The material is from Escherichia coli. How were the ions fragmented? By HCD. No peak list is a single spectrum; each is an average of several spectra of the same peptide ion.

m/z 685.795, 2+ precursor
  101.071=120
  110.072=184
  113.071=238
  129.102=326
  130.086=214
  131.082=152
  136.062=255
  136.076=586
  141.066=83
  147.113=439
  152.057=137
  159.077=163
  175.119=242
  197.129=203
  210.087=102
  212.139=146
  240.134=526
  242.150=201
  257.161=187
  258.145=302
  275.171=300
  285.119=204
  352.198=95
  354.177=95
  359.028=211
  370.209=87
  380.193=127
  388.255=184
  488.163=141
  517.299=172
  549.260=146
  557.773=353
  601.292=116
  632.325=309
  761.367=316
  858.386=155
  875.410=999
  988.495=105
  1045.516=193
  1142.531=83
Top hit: ASS[Phospho]GLNEDEIQK - fairly high
Calculated mass: 1369.5763 Da
Explained intensity: 62%
From protein: Chaperone protein DnaK (dnaK, P0A6Y8)
Protein positions: 503-514
Species: Escherichia coli
Order not fixed by the main ion series: A1-S2
Marked peaks: 101.071 is immonium Q; 129.102 is y1-H2O+; 130.086 is y1-NH3+; 131.082 is a2+; 141.066 is b2-H2O+; 147.113 is y1+; 159.077 is b2+; 242.150 is internal IQ; 257.161 is y2-H2O+; 258.145 is y2-NH3+; 275.171 is y2+; 285.119 is b4-H3PO4+; 388.255 is y3+; 488.163 is internal NEDE; 517.299 is y4+; 557.773 is y10-H3PO4++; 601.292 is y11-H3PO4++; 632.325 is y5+; 761.367 is y6+; 858.386 is y7-NH3+; 875.410 is y7+; 988.495 is y8+; 1045.516 is y9+